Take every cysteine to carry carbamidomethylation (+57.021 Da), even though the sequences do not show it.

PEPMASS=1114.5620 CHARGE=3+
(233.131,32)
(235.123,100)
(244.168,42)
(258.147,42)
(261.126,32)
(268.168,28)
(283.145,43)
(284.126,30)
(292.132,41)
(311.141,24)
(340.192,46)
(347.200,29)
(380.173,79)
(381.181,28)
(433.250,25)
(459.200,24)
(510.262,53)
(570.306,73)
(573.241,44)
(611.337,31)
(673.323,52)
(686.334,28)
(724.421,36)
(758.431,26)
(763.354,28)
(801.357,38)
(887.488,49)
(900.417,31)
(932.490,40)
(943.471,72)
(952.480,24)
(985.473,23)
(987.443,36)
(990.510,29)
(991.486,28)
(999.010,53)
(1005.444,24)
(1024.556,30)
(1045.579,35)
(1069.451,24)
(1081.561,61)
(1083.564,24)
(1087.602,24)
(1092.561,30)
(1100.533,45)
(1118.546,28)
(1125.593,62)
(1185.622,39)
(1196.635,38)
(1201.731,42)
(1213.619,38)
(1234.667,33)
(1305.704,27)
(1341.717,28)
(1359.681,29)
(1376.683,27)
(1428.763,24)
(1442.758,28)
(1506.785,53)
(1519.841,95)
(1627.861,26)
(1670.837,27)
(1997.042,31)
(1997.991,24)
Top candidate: VDYQTGPIVWGEPGTNGQHAFYQLIHQGTK (prob. 60%); else another sequence or form (prob. 40%)
Measured neutral mass: 3340.664 Da
Annotation:
433.250,y4
570.306,y5
990.510,y18-17^2
999.010,y18^2
1087.602,y9
1234.667,y10
1305.704,y11
1359.681,y25-17^2
1442.758,y12
1627.861,y14
1997.042,y18

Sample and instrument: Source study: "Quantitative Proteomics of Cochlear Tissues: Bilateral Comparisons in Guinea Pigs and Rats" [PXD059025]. Species listed for the study: Rattus norvegicus and Cavia porcellus. Digestion enzyme: trypsin. Recorded with HCD fragmentation (instrument: Q Exactive).